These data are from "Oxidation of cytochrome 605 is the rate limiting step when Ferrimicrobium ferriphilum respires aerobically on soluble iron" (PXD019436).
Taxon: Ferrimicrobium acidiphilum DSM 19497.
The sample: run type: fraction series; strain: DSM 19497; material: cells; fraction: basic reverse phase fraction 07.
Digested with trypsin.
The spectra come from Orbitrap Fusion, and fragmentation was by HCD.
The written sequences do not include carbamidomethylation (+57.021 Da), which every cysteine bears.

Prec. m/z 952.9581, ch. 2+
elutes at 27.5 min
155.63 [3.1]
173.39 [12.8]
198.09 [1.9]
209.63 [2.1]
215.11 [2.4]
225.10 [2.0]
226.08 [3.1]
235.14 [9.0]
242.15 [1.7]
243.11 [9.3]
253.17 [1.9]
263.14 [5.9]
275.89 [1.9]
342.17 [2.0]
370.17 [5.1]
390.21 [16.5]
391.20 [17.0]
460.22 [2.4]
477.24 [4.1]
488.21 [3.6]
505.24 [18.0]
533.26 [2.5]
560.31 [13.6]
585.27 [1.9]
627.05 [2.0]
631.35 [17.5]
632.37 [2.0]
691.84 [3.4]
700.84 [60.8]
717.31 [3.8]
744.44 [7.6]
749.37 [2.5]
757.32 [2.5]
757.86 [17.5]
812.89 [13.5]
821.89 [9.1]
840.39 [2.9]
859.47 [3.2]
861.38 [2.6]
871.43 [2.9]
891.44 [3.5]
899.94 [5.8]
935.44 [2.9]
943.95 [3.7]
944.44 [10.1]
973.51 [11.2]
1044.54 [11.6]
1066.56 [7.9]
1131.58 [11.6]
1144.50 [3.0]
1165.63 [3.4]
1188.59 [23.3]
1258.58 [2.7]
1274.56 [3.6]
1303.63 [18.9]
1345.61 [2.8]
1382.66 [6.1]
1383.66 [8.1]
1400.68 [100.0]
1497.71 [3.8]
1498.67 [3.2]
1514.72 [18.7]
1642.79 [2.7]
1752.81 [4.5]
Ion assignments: 215.11 internal QN-CO; 235.14 a2; 242.15 internal IAG; 243.11 internal QN; 263.14 b2; 390.21 y3; 391.20 b3; 477.24 a4; 488.21 b4-NH3; 505.24 b4; 560.31 y5; 585.27 b5-NH3; 631.35 y6; 691.84 y14-H2O²⁺; 700.84 y14²⁺; 744.44 y7; 757.32 b7-NH3; 757.86 y15²⁺; 812.89 y16-H2O²⁺; 821.89 y16²⁺; 859.47 y8; 861.38 b8; 871.43 y17²⁺; 943.95 prec-H2O²⁺; 944.44 prec-NH3²⁺; 973.51 y9; 1044.54 y10; 1131.58 y11; 1188.59 y12; 1274.56 b12; 1303.63 y13; 1345.61 b13; 1382.66 y14-H2O; 1383.66 y14-NH3; 1400.68 y14; 1497.71 b15-H2O; 1498.67 b15-NH3; 1514.72 y15
Top candidate: YVQNPN[+0.9840]GSANDIAGITNR (0.99)
Chemical formula: C79H125N25O30
Calculated mass: 1903.9024 Da
Intensity explained: 84%
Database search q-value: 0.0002
From protein: Phosphoribosylformylglycinamidine synthase subunit PurQ (purQ, A0A0D8FYA0)
Location: 165-182
Species: Ferrimicrobium acidiphilum
Precursor neutral mass: 1903.902 Da